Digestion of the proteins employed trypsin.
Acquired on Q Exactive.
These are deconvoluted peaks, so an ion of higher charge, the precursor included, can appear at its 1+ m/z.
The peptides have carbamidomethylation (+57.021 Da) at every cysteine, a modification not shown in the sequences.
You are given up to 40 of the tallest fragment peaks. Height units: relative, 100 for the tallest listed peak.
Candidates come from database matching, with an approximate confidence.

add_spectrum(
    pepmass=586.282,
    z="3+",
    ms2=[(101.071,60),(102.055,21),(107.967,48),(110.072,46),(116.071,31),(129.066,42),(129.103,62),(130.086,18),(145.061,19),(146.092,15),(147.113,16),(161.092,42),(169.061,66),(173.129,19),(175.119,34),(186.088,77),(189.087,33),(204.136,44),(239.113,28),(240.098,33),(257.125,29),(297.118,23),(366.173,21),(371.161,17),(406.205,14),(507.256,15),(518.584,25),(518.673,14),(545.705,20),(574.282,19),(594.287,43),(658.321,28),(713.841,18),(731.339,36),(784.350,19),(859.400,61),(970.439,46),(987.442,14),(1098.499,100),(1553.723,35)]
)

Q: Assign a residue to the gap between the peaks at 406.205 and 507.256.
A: A gap of 101.051 fits threonine (T), residue mass 101.048.

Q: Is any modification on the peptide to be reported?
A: None.

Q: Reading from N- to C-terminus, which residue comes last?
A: R = arginine.

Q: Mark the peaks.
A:
175.12  y1
406.21  y4
507.26  y5
594.29  y6
731.34  y7
366.17  y7^2+
859.40  y9
987.44  y10
658.32  y13^2+
186.09  b2
970.44  y10-NH3
1098.50  y11-NH3
713.84  y14-NH3^2+
1553.72  y15-H2O
169.06  b2-NH3
297.12  b3-NH3
129.07  int(GA)
145.06  int(GS)
161.09  int(ST-CO)
189.09  int(ST)
257.13  int(QQ)
101.07  Q immonium
110.07  H immonium

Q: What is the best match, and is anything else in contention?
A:
1) GQQQSLQQGAHSTGSSR	99%